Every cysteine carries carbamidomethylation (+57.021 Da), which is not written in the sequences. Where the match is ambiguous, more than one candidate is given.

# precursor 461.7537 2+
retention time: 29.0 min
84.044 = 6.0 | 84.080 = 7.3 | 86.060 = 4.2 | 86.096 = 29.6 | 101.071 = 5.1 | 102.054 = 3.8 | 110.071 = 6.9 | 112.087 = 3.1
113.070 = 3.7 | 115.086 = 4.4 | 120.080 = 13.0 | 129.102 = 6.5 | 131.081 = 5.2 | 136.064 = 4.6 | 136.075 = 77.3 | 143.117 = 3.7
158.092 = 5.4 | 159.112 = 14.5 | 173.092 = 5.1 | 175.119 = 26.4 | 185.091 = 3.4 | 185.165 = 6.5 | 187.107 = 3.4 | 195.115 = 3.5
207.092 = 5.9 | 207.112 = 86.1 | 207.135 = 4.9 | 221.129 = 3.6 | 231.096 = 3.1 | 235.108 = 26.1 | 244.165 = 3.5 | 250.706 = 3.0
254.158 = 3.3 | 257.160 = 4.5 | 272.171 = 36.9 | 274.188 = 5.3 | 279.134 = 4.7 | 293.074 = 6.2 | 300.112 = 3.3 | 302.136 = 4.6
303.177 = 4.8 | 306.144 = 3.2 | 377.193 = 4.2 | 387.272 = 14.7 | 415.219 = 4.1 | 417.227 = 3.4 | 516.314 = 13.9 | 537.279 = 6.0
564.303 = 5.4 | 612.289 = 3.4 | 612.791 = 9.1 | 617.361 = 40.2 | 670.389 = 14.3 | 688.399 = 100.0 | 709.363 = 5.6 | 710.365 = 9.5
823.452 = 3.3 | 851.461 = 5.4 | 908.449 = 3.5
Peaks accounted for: 84.044 -> imm E-H2O, 86.096 -> imm L/I, 102.054 -> imm E, 112.087 -> imm R-NH3, 136.075 -> imm Y, 158.092 -> y1-NH3, 173.092 -> AT internal, 175.119 -> y1, 207.112 -> a2, 231.096 -> TE internal, 235.108 -> b2, 257.160 -> y2-NH3, 274.188 -> y2, 302.136 -> ATE internal, 306.144 -> b3, 387.272 -> y3, 415.219 -> ATEI internal, 417.227 -> y7-H2O^2, 516.314 -> y4, 617.361 -> y5, 670.389 -> y6-H2O, 688.399 -> y6, 851.461 -> y7
Proposed peptides: {"AYATEIVR": 0.99}
Modified residues: none; Monoisotopic mass: 921.4920 Da; Precursor mass error: +0.9 ppm; Cleavages seen: 7 of 7; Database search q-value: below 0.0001; Protein: orotate phosphoribosyltransferase (TGME49_259660, A0A125YGM5); Taxon: Toxoplasma gondii; Precursor neutral mass: 921.493 Da

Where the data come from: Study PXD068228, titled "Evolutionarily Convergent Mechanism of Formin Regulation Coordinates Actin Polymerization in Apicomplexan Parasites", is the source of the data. In terms of species, the sample is from Toxoplasma gondii ME49. Recorded for this sample: strain: ME49; extract: in-gel tryptic digest. The protease used was trypsin. The mass spectrometer was Orbitrap Eclipse.